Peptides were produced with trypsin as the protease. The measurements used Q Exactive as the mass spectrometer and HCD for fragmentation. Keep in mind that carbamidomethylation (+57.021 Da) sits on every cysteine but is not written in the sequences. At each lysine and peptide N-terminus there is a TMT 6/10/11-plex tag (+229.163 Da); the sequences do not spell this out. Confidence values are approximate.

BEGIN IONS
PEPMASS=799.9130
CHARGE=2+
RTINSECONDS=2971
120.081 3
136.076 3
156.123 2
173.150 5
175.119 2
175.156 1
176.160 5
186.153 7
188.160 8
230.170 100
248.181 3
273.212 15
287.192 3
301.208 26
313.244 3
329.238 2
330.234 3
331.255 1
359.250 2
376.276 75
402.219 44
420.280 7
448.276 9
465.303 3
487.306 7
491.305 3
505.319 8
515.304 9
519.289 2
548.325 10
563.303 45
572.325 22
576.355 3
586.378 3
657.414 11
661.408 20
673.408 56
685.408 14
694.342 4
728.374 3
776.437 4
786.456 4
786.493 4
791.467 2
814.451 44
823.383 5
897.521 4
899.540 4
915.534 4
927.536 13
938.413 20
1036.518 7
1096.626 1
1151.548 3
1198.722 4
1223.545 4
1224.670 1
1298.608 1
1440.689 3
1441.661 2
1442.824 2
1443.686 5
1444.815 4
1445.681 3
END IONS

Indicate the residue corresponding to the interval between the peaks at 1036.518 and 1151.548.
Peak-to-peak difference 115.030; matches aspartate (D), residue mass 115.027.

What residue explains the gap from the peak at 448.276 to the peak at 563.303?
A residue mass of 115.027, that of aspartate (D), matches the observed gap of 115.027.

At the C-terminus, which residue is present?
K, lysine.

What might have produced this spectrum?
AFDMEDLGDK
Reliability: firm

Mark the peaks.
376.28: y1, 491.31: y2, 548.33: y3, 661.41: y4, 776.44: y5, 1036.52: y7, 1151.55: y8, 1298.61: y9, 301.21: b1, 448.28: b2, 563.30: b3, 694.34: b4, 823.38: b5, 938.41: b6, 1223.55: b9, 359.25: y1-NH3, 273.21: a1, 420.28: a2, 120.08: F immonium, 230.17: cleaved tag